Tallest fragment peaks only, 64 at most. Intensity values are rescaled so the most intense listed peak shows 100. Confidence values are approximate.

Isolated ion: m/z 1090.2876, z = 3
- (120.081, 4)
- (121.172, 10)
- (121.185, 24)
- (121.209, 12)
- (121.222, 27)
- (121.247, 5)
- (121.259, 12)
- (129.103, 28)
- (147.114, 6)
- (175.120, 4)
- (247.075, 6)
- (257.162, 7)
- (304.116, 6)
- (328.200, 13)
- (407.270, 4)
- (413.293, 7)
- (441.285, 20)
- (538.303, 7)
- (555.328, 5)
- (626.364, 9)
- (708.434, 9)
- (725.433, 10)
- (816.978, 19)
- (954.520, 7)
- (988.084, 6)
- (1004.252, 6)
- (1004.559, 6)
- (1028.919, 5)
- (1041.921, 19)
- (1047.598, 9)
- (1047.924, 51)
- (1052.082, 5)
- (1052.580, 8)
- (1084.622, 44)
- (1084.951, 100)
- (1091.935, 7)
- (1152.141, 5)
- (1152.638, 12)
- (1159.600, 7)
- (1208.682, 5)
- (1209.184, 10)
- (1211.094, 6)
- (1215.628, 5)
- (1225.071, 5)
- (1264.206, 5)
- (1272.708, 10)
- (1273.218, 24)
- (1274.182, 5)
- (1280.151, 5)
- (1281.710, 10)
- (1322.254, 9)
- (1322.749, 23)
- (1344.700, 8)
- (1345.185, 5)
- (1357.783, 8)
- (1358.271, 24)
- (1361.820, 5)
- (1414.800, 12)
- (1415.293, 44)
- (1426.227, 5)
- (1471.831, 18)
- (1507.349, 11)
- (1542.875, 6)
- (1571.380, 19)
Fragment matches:
b3-H2O^2+ 120.081
y1-H2O 129.103
y1 147.114
b3 257.162
b4 328.200
y3 407.270
b5 441.285
b6-NH3 538.303
b6 555.328
b7 626.364
y6 708.434
b8 725.433
y14^2+ 816.978
b18^2+ 954.520
p-NH3^3+ 1084.622
p-NH3^3+ isotope 1084.951
y20^2+ 1152.141
y20^2+ isotope 1152.638
y21^2+ 1208.682
y21^2+ isotope 1209.184
y22-NH3^2+ 1264.206
y22^2+ 1272.708
y22^2+ isotope 1273.218
y23^2+ 1322.254
b25-H2O^2+ 1322.749
y24^2+ 1357.783
y12 1361.820
y25^2+ 1414.800
Leading candidate: KGAALNAVQIAEELIDRDLVAVRDTTVFLK (fairly high, 90%)
Modified residues: none
Formula: C145H246N40O45
Theoretical neutral mass: 3267.8191 Da
Precursor mass error: +6.7 ppm
Share of listed intensity explained: 50%
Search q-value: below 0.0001
Species: Nitratidesulfovibrio vulgaris
Observed mass: 3267.841 Da

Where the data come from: Organisms in this study: Nitratidesulfovibrio vulgaris str. Hildenborough and Methanococcus maripaludis S2. Conditions of this sample: material: whole cells; medium: CCMA medium, anaerobic, 37 °C; time: stationary phase. Enzyme: trypsin. Instrument = Orbitrap Exploris 480; fragmentation = HCD.